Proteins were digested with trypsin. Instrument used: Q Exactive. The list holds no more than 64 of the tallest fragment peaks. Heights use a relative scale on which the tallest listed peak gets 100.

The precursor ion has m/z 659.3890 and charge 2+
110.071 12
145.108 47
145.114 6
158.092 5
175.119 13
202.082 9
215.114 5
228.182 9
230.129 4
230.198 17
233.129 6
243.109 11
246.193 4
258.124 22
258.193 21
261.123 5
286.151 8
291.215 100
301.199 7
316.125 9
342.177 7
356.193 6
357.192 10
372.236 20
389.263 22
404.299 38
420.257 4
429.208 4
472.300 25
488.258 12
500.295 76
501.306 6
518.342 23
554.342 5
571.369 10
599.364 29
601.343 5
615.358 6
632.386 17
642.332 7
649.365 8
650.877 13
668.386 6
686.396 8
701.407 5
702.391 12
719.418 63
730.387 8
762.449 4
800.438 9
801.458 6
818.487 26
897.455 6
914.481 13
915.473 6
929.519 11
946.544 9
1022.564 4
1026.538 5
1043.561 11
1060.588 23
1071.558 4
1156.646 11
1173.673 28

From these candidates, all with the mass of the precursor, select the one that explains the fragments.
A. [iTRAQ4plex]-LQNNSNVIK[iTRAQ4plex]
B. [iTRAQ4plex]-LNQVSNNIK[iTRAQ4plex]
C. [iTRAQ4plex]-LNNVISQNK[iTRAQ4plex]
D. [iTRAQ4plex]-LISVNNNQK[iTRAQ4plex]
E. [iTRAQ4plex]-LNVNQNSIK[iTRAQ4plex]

B

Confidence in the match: 99%
Marked peaks: 145.108 = cleaved tag; 202.082 = internal-SN; 215.114 = internal-NQ-CO; 230.198 = a1; 243.109 = internal-NQ; 258.193 = b1; 291.215 = y1; 316.125 = internal-SNN; 342.177 = internal-NQV; 372.236 = b2; 404.299 = y2; 429.208 = internal-NQVS; 472.300 = a3; 500.295 = b3; 518.342 = y3; 571.369 = a4; 599.364 = b4; 615.358 = y4-NH3; 632.386 = y4; 650.877 = parent-NH3^2; 668.386 = b5-H2O; 686.396 = b5; 701.407 = y5-H2O; 702.391 = y5-NH3; 719.418 = y5; 800.438 = b6; 801.458 = y6-NH3; 818.487 = y6; 897.455 = b7-NH3; 914.481 = b7; 929.519 = y7-NH3; 946.544 = y7; 1043.561 = y8-NH3; 1060.588 = y8